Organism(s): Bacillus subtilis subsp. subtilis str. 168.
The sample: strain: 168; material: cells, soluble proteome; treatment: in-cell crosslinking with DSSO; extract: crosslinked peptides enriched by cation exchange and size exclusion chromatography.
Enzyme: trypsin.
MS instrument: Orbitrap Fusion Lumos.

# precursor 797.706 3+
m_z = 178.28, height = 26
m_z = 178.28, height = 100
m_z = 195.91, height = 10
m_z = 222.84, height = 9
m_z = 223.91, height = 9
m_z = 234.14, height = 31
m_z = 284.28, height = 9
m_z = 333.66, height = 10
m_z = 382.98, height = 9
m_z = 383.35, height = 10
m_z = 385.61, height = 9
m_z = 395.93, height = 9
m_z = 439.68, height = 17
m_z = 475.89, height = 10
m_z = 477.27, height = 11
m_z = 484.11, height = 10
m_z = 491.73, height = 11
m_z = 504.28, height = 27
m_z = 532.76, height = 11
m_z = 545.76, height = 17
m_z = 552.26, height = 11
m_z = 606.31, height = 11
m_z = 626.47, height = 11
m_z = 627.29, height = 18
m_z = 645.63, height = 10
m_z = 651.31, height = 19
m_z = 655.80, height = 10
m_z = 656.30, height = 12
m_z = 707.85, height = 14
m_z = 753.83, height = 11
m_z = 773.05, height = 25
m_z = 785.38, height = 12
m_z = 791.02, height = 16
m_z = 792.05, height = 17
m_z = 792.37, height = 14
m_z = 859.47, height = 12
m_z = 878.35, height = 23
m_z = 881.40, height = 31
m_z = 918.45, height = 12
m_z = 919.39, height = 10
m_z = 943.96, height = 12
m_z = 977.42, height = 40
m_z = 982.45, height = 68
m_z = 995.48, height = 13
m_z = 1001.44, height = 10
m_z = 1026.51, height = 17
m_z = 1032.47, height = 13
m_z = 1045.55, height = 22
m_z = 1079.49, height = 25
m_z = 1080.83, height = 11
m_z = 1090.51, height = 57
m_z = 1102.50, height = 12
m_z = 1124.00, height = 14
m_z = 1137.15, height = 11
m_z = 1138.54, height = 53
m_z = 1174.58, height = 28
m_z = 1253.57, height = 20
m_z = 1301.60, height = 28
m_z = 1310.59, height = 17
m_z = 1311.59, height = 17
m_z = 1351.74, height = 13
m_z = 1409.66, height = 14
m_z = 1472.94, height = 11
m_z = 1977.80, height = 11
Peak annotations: y2 (234.14), b8^2+ (439.68), y5 (477.27), y9^2+ (491.73), b10^2+ (545.76), y6 (606.31), b11^2+ (627.29), y12^2+ (651.31), b12^2+ (655.80), b12^2+ isotope (656.30), y13^2+ (707.85), b8 (878.35), y8 (881.40), y9-64 (918.45), b9 (977.42), y9 (982.45), b18^2+ (1001.44), b10-64 (1026.51), b20^2+ (1079.49), b10 (1090.51), y11 (1138.54), b11 (1253.57), y12 (1301.60), b12 (1310.59), b12 isotope (1311.59), b13 (1409.66)
Interpretation: KGTM[Oxidation]EEADVLYGVTM[Oxidation]QESGVSK
Match confidence: 99%
Calculated monoisotopic mass: 2390.0981 Da
Explained intensity: 51%
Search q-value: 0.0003
Protein: Chromosome partition protein Smc (smc, P51834)
Protein positions: 1151-1172
Neutral mass: 2390.096 Da
Order taken from the database: K1-D8, M15-Q16, G19-V20, S21-K22